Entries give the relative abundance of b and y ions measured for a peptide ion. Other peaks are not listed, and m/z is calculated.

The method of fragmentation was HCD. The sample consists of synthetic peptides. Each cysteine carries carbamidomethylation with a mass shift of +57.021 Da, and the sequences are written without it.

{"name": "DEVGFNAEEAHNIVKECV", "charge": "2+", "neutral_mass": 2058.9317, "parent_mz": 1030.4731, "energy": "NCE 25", "peak_mz": [245.0768, 278.1169, 344.1452, 401.1667, 407.1595, 535.2545, 548.2351, 634.3229, 662.2780, 713.8153, 733.3151, 747.4069, 756.8592, 763.3495, 827.3970, 830.3934, 858.9041, 861.4499, 891.9183, 908.4384, 971.9336, 972.9597, 991.4003, 998.5088, 1062.4375, 1069.5459, 1198.5885, 1199.4963, 1313.5393, 1327.6311, 1398.6682, 1426.6233, 1512.7111, 1525.6918], "rel_int": [36, 26, 18, 22, 23, 98, 14, 37, 8, 6, 23, 16, 22, 11, 7, 20, 86, 27, 100, 68, 64, 45, 6, 26, 9, 19, 18, 18, 11, 15, 10, 21, 8, 20], "label": ["b2", "y2", "b3", "b4", "y3", "y4", "b5", "y5", "b6", "b13++", "b7", "y6", "y13++", "b14++", "b15++", "y14++", "y15++", "y7", "b16++", "y16++", "b17++", "y17++", "b9", "y8", "b10", "y9", "y10", "b11", "b12", "y11", "y12", "b13", "y13", "b14"]}

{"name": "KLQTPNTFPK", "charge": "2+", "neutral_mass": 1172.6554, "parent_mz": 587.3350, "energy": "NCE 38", "peak_mz": [147.1128, 242.1863, 244.1656, 352.1923, 370.2449, 391.2340, 392.2216, 471.2926, 492.2816, 606.3246, 682.3882, 703.3774, 783.4359, 804.4250, 930.5043, 932.4836, 1027.5571, 1045.5676], "rel_int": [25, 6, 100, 2, 7, 15, 3, 8, 6, 3, 9, 34, 8, 13, 4, 8, 1, 9], "label": ["y1", "b2", "y2", "y6++", "b3", "y3", "b7++", "b4", "y4", "y5", "b6", "y6", "b7", "y7", "b8", "y8", "b9", "y9"]}

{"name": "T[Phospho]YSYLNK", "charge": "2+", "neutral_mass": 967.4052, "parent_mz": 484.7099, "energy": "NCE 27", "peak_mz": [147.1128, 261.1557, 345.0846, 374.2398, 394.2029, 537.3031, 624.3351, 787.3985], "rel_int": [47, 52, 6, 39, 12, 32, 100, 47], "label": ["y1", "y2", "b2", "y3", "y6++", "y4", "y5", "y6"]}

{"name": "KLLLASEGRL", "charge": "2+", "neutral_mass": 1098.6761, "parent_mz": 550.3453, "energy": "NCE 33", "peak_mz": [242.1863, 345.2245, 355.2704, 468.3544, 474.2671, 484.7980, 539.3915, 561.2991, 632.3362, 745.4203, 858.5043, 971.5884], "rel_int": [10, 11, 12, 7, 4, 1, 3, 23, 67, 73, 100, 40], "label": ["b2", "y3", "b3", "b4", "y4", "b9++", "b5", "y5", "y6", "y7", "y8", "y9"]}

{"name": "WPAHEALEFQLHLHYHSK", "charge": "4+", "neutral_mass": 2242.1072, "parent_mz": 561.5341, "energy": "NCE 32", "peak_mz": [147.1128, 234.1448, 311.1426, 336.1666, 346.6612, 371.2037, 392.7086, 437.2315, 461.2381, 492.2354, 517.7802, 534.2671, 581.8094, 624.9775, 630.3199, 653.9990, 655.3436, 671.3260, 686.3499, 692.3151, 699.6745, 719.8649, 776.4070, 784.4100, 811.9255, 855.4310, 876.4468, 921.4689, 1034.5530], "rel_int": [27, 55, 5, 3, 11, 38, 4, 11, 36, 4, 30, 36, 15, 16, 72, 15, 100, 50, 91, 11, 21, 65, 38, 34, 39, 4, 37, 30, 14], "label": ["y1", "y2", "b5++", "y5++", "b6++", "y3", "y6++", "y10+++", "y7++", "b4", "y8++", "y4", "y9++", "b15+++", "y15+++", "y16+++", "y10++", "y5", "y17+++", "b6", "b17+++", "y11++", "y12++", "y6", "y13++", "b14++", "y14++", "y7", "y8"]}